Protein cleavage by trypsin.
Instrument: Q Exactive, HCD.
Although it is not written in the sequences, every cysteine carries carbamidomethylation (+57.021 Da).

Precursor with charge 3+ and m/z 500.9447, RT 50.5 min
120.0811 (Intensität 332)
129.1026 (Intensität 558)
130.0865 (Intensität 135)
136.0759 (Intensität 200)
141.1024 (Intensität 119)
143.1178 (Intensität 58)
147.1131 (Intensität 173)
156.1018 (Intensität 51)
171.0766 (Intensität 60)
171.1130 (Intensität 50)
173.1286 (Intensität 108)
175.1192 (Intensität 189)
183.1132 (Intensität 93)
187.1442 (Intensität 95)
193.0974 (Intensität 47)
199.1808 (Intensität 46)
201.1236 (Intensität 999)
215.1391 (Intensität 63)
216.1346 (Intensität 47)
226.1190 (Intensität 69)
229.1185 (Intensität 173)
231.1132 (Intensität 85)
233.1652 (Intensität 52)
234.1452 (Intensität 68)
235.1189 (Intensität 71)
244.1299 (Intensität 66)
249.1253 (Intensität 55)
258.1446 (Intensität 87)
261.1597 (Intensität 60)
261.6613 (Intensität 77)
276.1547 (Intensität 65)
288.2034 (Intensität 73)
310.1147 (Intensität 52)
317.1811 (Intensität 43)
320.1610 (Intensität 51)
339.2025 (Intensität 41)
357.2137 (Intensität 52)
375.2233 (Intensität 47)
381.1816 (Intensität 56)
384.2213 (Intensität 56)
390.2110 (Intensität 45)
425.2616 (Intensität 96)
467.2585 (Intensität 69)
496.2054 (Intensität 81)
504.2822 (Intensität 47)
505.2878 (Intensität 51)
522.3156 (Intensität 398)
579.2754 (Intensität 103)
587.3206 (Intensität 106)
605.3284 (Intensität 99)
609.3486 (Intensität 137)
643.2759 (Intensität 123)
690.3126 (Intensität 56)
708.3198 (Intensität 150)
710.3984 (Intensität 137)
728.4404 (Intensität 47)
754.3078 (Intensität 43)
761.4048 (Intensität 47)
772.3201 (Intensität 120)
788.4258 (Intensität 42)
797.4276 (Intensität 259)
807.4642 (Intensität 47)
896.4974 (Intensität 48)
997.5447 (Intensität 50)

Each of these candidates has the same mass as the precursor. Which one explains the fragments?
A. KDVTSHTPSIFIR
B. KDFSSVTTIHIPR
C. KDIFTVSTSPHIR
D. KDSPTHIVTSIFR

Candidate C.

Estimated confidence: firm
Fragment annotation: F immonium = 120.0811; y1 = 175.1192; a2 = 216.1346; b2-H2O = 226.1190; b2 = 244.1299; y4²⁺ = 261.6613; y2 = 288.2034; b3-H2O = 339.2025; b3 = 357.2137; y7-H2O²⁺ = 390.2110; y3 = 425.2616; b4 = 504.2822; y4-NH3 = 505.2878; y4 = 522.3156; b5-H2O = 587.3206; b5 = 605.3284; y5 = 609.3486; y6 = 710.3984; y7 = 797.4276; y8 = 896.4974; y9 = 997.5447